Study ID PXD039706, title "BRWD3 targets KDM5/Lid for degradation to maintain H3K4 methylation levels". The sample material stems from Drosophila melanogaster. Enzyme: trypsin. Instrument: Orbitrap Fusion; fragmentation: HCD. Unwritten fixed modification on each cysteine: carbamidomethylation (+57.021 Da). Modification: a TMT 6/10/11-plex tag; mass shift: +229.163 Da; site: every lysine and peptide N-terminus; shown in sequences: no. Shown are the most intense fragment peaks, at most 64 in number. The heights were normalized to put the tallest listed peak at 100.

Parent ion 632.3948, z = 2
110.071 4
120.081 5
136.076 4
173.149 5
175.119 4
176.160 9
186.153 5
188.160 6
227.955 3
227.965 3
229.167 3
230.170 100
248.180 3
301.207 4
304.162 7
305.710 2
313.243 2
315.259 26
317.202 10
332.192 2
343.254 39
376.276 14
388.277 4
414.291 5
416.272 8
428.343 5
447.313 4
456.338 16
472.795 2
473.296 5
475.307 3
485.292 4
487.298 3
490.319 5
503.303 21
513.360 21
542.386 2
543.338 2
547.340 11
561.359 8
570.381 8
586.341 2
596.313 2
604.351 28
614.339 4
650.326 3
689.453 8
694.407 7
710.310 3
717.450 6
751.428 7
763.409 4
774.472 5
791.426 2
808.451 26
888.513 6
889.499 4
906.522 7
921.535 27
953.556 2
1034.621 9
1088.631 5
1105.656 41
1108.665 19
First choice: LLGGFGNK [firm, 99%]
Modified residues: only the fixed ones; Precursor mass error: -0.2 ppm; Intensity explained: 56%; Cleavages seen: 7 of 7; Source protein: SP558 protein (Osi14, Q9NH68); Protein positions: 206-213; Order not shown by the fragments: none
Fragment assignments:
mz,ion
230.170,cleaved tag
343.254,b1
921.535,y7
315.259,a1
808.451,y6
513.360,b3
456.338,b2
376.276,y1
547.340,y3
689.453,a5
570.381,b4
751.428,y5
694.407,y4
717.450,b5
888.513,b7
490.319,y2
428.343,a2
473.296,y2-NH3
774.472,b6
120.081,Imm-F
542.386,a4
791.426,y6-NH3